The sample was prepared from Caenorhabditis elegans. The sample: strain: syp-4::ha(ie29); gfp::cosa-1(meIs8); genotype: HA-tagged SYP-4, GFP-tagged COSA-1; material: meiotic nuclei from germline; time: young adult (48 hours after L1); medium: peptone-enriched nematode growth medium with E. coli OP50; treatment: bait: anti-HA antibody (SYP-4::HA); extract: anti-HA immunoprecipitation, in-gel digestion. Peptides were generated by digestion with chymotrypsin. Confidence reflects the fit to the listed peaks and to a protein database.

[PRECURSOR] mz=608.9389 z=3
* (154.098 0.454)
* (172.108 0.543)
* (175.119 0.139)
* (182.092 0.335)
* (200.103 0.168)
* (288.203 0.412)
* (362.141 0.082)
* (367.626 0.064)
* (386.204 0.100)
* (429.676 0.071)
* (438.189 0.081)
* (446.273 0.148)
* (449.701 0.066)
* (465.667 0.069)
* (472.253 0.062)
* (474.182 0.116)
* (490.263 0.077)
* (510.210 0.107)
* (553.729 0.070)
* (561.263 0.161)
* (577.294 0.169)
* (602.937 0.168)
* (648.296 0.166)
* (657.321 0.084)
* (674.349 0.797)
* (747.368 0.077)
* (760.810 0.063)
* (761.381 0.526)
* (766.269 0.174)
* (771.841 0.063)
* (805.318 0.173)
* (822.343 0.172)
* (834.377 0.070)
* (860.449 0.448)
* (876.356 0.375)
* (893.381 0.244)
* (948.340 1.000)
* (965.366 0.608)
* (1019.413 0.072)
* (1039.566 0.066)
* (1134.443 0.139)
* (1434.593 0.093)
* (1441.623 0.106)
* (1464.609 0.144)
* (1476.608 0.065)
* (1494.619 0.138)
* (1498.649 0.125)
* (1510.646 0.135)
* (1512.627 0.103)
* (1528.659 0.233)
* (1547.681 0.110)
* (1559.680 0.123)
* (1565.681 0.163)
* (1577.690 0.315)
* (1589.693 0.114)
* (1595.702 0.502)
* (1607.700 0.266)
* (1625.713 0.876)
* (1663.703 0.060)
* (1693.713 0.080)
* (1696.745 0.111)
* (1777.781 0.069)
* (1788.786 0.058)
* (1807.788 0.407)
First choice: QAPSGSGQVDVSPSSDRL and a calcium ion in place of two protons (+37.947 Da), position not fixed by the fragments, 90%
Taxon: Caenorhabditis elegans
Neutral mass: 1823.795 Da
What each peak is: a2 at 172.108; b2-18 at 182.092; b2 at 200.103; y2 at 288.203; y3-17 at 386.204; y4-18 at 472.253; y4 at 490.263; y5 at 577.294; p-18(3+) at 602.937; y6-17 at 657.321; y6 at 674.349; y7 at 761.381; y8 at 860.449; b10-17 at 948.340; b10 at 965.366; b12-17 at 1134.443; y14 at 1441.623; y15-18 at 1510.646; y15 at 1528.659; y16-18 at 1607.700; y16 at 1625.713; b17 at 1693.713; y17 at 1696.745